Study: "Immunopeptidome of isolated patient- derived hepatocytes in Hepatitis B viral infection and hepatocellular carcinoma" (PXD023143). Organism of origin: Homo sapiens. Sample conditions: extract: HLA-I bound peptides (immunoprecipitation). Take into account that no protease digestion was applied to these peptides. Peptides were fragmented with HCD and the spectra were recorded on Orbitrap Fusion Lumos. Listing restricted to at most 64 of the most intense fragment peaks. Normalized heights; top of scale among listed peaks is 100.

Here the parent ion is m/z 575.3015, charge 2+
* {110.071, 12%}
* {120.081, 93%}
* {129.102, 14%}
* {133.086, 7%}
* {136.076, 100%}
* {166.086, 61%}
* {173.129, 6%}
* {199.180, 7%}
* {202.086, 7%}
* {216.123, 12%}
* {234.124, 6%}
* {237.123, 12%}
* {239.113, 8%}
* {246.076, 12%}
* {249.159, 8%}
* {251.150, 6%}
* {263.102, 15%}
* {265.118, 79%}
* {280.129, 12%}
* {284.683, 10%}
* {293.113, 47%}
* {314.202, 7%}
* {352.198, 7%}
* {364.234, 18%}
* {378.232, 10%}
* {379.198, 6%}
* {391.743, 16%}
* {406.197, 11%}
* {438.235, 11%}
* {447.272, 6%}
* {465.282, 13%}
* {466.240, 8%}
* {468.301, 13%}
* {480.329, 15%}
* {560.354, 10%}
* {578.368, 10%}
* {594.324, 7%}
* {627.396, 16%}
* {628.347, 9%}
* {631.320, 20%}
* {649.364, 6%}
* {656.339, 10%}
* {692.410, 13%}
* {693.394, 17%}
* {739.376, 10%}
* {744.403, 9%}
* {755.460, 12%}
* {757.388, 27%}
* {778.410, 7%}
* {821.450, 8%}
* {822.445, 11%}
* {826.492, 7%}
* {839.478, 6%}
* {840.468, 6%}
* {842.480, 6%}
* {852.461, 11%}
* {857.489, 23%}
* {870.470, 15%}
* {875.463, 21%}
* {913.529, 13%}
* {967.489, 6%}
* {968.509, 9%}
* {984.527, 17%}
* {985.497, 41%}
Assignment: YELLHTLNF (confidence 0.99)
Formula: C55H80N12O15
Calculated mass: 1148.5866 Da
Error: +1.6 ppm
Backbone bonds with an ion: 7 of 8
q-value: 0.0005
Protein: Phospholipid-transporting ATPase IG (ATP11C, Q8NB49)
Organism: Homo sapiens
Measured neutral mass: 1148.588 Da
Residues whose order the peaks leave open: Y1-E2
Peak identities: 110.071 is imm(H) | 120.081 is imm(F) | 136.076 is imm(Y) | 166.086 is y1 | 239.113 is int(HT) | 251.150 is int(LH) | 263.102 is y2-NH3 | 265.118 is a2 | 280.129 is y2 | 293.113 is b2 | 352.198 is int(LHT) | 364.234 is int(LLH) | 379.198 is b6++ | 406.197 is b3 | 465.282 is int(LLHT) | 466.240 is int(HTLN) | 628.347 is a5 | 631.320 is y5 | 656.339 is b5 | 739.376 is b6-H2O | 744.403 is y6 | 757.388 is b6 | 839.478 is y7-H2O | 840.468 is y7-NH3 | 842.480 is a7 | 852.461 is b7-H2O | 857.489 is y7 | 870.470 is b7 | 967.489 is b8-NH3